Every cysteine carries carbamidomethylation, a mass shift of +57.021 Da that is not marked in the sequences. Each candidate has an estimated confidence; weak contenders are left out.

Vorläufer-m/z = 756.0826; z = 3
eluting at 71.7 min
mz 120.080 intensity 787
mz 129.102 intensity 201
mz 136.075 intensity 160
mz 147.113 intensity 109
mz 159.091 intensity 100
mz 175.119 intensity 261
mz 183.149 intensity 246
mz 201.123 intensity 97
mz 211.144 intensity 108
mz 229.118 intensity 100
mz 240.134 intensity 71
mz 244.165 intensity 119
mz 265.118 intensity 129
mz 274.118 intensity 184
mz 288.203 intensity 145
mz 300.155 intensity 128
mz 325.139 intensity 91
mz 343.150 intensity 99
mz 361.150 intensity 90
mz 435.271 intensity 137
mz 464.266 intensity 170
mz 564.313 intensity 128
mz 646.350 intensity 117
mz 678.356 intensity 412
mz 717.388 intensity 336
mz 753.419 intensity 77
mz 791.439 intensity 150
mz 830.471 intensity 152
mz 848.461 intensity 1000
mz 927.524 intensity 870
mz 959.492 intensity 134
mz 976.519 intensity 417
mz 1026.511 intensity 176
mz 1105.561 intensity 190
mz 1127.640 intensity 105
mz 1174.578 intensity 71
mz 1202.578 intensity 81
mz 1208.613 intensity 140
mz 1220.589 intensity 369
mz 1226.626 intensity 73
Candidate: KEPTPSIASDISLPIATQELR
Match probability: 99%
Modified residues: none | Monoisotopic mass: 2265.2216 Da | Precursor error: +1.9 ppm | Organism: Homo sapiens
Ion assignments: 175.12 y1, 183.15 int. LP-CO, 201.12 int. SI, 211.14 int. LP, 229.12 int. DI, 240.13 b2-H2O, 288.20 y2, 464.27 y8²⁺, 646.35 y5, 717.39 y6, 753.42 b7, 830.47 y7, 848.46 y16-H2O²⁺, 927.52 y8, 1026.51 b10, 1127.64 y10, 1208.61 b12-H2O, 1226.63 b12

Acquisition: Biological source: Homo sapiens. Recorded for this sample: clinical group: histologically normal; time: adult; material: B cells; extract: basic reversed-phase peptide fractionation; method: basic reversed-phase fractionation, LTQ Orbitrap Elite; fraction: 13. Fragmentation used: HCD.